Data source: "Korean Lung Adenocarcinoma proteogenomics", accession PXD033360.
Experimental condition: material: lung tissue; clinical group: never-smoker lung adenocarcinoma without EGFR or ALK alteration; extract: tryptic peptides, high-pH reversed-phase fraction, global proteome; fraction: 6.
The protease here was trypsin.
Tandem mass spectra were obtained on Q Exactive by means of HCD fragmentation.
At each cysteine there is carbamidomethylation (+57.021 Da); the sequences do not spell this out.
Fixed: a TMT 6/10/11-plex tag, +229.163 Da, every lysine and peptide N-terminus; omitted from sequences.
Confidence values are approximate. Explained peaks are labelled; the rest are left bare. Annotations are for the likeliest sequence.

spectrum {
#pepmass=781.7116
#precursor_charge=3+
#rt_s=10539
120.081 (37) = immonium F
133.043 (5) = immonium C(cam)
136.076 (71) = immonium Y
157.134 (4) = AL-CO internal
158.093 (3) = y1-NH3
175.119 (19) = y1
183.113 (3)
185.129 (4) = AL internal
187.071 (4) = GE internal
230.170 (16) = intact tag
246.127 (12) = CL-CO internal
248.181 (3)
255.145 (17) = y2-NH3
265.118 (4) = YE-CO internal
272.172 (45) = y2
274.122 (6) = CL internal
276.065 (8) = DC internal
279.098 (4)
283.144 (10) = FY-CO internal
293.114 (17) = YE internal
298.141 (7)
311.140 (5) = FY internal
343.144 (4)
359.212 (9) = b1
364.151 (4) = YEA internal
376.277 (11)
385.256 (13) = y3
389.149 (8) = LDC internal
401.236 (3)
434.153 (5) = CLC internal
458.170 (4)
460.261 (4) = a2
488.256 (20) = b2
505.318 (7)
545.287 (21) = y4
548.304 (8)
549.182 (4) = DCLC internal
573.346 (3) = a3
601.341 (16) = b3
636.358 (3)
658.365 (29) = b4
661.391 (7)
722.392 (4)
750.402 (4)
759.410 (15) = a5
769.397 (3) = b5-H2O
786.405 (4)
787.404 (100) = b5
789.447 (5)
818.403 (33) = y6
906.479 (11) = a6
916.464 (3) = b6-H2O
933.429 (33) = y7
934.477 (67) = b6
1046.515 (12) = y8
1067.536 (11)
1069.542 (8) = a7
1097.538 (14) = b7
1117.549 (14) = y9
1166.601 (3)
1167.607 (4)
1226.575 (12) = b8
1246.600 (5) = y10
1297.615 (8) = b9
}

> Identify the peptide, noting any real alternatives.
{"EQ(+0.98)LGEFYEALDCLCIPR": "firm"}

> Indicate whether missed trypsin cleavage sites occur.
Count: 0.